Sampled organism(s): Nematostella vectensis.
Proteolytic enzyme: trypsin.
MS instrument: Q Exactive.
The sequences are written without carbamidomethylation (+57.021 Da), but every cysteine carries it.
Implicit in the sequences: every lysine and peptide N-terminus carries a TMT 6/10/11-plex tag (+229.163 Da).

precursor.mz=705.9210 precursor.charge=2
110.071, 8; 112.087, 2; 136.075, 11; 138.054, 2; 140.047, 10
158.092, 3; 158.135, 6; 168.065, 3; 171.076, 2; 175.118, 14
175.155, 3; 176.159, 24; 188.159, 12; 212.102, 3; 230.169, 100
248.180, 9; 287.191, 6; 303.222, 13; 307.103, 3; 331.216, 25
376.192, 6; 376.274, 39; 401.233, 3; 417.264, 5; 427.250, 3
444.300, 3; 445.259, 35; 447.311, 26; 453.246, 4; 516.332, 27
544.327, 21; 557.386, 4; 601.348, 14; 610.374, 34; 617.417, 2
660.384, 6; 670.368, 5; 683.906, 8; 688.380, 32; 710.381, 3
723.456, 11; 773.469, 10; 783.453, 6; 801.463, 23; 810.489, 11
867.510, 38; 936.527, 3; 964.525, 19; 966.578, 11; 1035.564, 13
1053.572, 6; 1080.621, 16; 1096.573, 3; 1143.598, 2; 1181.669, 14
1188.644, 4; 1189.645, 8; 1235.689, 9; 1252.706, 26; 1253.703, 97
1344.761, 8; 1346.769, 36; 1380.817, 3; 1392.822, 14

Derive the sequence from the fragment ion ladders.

Precursor at m/z 705.9210 and 2+, hence neutral mass 1409.827 Da.

y series | from C-terminus | start H2O + H+ (19.018):
y1 376.274: +357.256 = K(+229.16)
y2 447.311: +71.037 = A
y3 610.374: +163.063 = Y
y4 723.456: +113.082 = L/I
y5 810.489: +87.033 = S
y6 867.510: +57.021 = G
y7 966.578: +99.068 = V
y8 1080.621: +114.043 = N
From the last y ion to the whole peptide (MH+): 330.21 = T with the terminal +229.16

The b ladder begins at 1.007 (a proton) and is read from the N-terminus:
b1 331.216: +330.209 = T with the terminal +229.16
b2 445.259: +114.043 = N
b3 544.327: +99.068 = V
b4 601.348: +57.021 = G
b5 688.380: +87.032 = S
b6 801.463: +113.083 = L/I
b7 964.525: +163.062 = Y
b8 1035.564: +71.039 = A
The gap from the last b ion to the whole peptide (MH+, less water) is 357.26, which corresponds to K(+229.16)

The matched peptide reads TNVGSIYAK and has a calculated mass of 1409.828 Da. The masses do not tell L from I, so that choice is not read from the ladders.

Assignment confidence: 0.99
Annotation:
* 376.274 = y1
* 447.311 = y2
* 610.374 = y3
* 723.456 = y4
* 810.489 = y5
* 867.510 = y6
* 966.578 = y7
* 1080.621 = y8
* 331.216 = b1
* 445.259 = b2
* 544.327 = b3
* 601.348 = b4
* 688.380 = b5
* 801.463 = b6
* 964.525 = b7
* 1035.564 = b8
* 427.250 = b2-H2O
* 670.368 = b5-H2O
* 783.453 = b6-H2O
* 303.222 = a1
* 417.264 = a2
* 516.332 = a3
* 660.384 = a5
* 773.469 = a6
* 936.527 = a7
* 136.075 = immonium Y
* 230.169 = tag ion